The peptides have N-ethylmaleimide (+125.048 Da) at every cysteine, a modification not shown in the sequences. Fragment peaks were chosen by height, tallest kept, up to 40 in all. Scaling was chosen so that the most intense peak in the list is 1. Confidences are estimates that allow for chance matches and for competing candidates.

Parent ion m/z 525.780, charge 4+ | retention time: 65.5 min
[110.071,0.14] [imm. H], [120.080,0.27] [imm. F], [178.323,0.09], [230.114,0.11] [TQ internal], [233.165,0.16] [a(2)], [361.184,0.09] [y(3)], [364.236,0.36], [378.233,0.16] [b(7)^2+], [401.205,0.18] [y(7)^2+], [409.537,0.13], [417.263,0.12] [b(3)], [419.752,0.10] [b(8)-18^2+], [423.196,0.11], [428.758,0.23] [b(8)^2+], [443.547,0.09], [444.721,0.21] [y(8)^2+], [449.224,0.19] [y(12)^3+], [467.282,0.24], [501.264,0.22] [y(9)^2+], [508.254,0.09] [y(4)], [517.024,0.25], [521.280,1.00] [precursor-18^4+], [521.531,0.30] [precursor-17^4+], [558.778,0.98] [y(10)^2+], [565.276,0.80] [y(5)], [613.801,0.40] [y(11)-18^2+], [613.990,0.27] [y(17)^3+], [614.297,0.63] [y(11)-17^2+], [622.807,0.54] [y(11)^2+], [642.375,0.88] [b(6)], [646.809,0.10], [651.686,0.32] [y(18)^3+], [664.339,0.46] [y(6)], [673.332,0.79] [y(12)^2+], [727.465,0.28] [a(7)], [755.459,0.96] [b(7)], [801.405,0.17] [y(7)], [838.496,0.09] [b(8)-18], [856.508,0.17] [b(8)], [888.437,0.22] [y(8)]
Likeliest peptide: FLRPAGLTQDLSHVGFGER - firm, 99%
Modifications: none
Cleavages seen: 14 of 18
Neutral mass: 2099.091 Da
Cleavage: one end was not made by the enzyme

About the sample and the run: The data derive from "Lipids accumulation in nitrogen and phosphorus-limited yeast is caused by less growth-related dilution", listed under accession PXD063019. Species listed for the study: Yarrowia lipolytica and Rhodotorula toruloides. Recorded for this sample: strain: IFO0880; material: cells; method: label-free data-dependent acquisition, Orbitrap Fusion Lumos. Protein cleavage by trypsin. Fragmentation technique: HCD.